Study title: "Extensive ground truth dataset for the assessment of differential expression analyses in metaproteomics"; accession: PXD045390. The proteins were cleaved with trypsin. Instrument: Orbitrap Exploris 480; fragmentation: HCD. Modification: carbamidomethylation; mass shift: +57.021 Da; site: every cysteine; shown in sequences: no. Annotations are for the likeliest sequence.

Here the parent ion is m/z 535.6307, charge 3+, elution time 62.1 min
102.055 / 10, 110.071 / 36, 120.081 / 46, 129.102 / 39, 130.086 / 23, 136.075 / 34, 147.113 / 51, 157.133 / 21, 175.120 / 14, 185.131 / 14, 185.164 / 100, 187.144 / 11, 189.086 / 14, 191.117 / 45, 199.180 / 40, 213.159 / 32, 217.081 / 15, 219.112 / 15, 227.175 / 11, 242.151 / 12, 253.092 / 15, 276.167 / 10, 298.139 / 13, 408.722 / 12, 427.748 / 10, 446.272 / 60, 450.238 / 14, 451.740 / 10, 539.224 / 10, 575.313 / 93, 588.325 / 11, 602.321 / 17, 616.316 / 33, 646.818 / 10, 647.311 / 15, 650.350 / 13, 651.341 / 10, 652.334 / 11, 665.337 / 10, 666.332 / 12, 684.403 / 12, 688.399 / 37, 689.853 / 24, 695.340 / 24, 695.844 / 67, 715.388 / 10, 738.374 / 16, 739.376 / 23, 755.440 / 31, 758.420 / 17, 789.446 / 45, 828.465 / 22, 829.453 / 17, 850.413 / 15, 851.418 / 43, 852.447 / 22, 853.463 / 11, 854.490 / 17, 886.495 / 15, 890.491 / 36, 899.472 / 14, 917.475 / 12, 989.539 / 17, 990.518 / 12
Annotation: 175.120 is y_1; 276.167 is y_2; 446.272 is y_4; 575.313 is y_5; 688.399 is y_6; 789.446 is y_7; 890.491 is y_8; 689.853 is y_12^2; 227.175 is b_2; 616.316 is b_5; 715.388 is b_6; 408.722 is b_7^2; 917.475 is b_8; 899.472 is b_8-H2O; 450.238 is b_8-H2O^2; 199.180 is a_2; 588.325 is a_5; 102.055 is Imm-E; 110.071 is Imm-H
Peptide call: ILHDHVTTIEGLTR [99%]
PTMs: none; Monoisotopic mass: 1603.8682 Da; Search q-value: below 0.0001; Residues the ladder does not order: H3-H5, G11-L12